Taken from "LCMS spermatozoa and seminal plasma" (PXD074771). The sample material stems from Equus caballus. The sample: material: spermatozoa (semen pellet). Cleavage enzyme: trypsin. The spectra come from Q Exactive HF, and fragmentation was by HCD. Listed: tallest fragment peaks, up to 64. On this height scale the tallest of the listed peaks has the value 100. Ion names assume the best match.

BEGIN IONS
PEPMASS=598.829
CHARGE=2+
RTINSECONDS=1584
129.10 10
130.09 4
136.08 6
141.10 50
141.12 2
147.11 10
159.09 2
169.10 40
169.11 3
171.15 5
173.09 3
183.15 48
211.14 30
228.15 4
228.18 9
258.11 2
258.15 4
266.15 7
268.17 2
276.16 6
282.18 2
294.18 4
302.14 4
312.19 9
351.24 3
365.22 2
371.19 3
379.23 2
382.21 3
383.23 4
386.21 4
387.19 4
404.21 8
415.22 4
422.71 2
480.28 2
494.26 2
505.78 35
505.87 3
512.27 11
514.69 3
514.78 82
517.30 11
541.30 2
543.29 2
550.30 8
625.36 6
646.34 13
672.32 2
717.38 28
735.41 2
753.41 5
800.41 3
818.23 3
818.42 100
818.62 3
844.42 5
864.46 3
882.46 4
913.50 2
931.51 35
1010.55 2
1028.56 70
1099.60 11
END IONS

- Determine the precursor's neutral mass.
  Evaluating 2 × (m/z − 1.00728) gives 1195.643 Da.

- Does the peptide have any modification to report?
  No.

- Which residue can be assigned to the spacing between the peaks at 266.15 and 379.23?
  The spacing of 113.08 matches leucine or isoleucine (L/I), whose residue mass is 113.08.

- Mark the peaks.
  147.11: y1, 276.16: y2, 404.21: y3, 517.30: y4, 646.34: y5, 717.38: y6, 818.42: y7, 931.51: y8, 1028.56: y9, 514.78: y9²⁺, 1099.60: y10, 550.30: y10²⁺, 169.10: b2, 266.15: b3, 379.23: b4, 480.28: b5, 129.10: y1-H2O, 130.09: y1-NH3, 258.15: y2-H2O, 386.21: y3-H2O, 387.19: y3-NH3, 800.41: y7-H2O, 913.50: y8-H2O, 1010.55: y9-H2O, 505.78: y9-H2O²⁺, 541.30: y10-H2O²⁺, 141.10: a2, 351.24: a4, 173.09: internal TA, 183.15: internal PL-CO, 211.14: internal PL, 258.11: internal QE, 282.18: internal APL, 294.18: internal PLT-H2O, 302.14: internal TAE, 312.19: internal PLT, 371.19: internal EIQ, 383.23: internal APLT, 415.22: internal LTAE, 512.27: internal PLTAE, 625.36: internal PLTAEI

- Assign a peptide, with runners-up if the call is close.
  PAPLTAEIQEK
Certainty: 0.99
Not ruled out: nothing close

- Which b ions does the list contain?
  b2, b3, b4 and b5.